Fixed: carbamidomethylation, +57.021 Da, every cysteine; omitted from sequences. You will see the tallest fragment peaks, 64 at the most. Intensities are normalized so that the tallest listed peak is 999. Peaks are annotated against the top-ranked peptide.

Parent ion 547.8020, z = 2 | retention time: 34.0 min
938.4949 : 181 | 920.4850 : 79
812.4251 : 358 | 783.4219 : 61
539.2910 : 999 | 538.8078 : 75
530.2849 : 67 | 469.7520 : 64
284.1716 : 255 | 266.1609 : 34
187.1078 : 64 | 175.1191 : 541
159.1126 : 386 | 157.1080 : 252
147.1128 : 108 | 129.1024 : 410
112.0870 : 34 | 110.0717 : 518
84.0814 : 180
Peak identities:
175.1191	y1 +R
938.4949	y7
469.7520	y7^2+
783.4219	b6
920.4850	b7 +H
157.1080	y1-H2O
539.2910	p-NH3^2+
110.0717	H immonium
112.0870	R-NH3 immonium
Interpretation: RHYVNLHR (high)
Modifications: none
Molecular formula: C48H75N19O11
Theoretical neutral mass: 1093.5893 Da
Precursor mass error: +0.1 ppm
Share of listed intensity explained: 58%
Bond coverage: 3 of 7
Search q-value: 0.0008
Source protein: 6,7-dihydropteridine reductase (nfnB, Q88K59)

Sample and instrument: Sample species: Pseudomonas putida KT2440. Cells grown in M9 glucose + casamino acids to mid-log (OD580 ~1.0); whole-cell proteome trypsin digested; label-free LC-MS/MS on Agilent 1200 nanoLC with LTQ Orbitrap XL; MaxQuant/Perseus quantification. The sample: strain: PaW85 (KT2440 isogenic); material: whole cells; genotype: wild type; medium: M9 glucose + casamino acids; time: mid-log phase. Protease: trypsin. Measured on LTQ Orbitrap XL.